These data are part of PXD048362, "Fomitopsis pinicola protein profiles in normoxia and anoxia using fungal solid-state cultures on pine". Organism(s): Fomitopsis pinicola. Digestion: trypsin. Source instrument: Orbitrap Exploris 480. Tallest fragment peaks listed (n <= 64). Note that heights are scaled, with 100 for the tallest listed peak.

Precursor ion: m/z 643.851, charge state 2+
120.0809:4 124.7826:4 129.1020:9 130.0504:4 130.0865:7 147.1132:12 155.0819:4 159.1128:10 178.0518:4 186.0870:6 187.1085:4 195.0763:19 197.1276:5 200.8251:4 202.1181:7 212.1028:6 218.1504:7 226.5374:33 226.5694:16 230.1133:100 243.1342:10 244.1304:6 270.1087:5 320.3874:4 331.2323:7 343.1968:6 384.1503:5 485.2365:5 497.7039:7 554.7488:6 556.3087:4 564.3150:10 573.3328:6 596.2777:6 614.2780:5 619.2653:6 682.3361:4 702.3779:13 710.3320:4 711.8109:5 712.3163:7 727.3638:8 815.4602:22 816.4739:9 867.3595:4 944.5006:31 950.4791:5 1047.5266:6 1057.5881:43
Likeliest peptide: TQIELENQIAK [0.99]
Modifications: none; Elemental formula: C55H95N15O20; Bond coverage: 8 of 10; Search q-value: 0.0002; Stretches of unproven order: T1-Q2, N7-Q8
Fragment ions: b2 = 230.1133; y9 = 1057.5881; y8 = 944.5006; y7 = 815.4602; y6 = 702.3779; y1 = 147.1132; int IE = 243.1342; y1-H2O = 129.1020; y1-NH3 = 130.0865; y3 = 331.2323; y2 = 218.1504; a2 = 202.1181; y5 = 573.3328; b3 = 343.1968; b2-H2O = 212.1028; int LENQ = 485.2365; y5-NH3 = 556.3087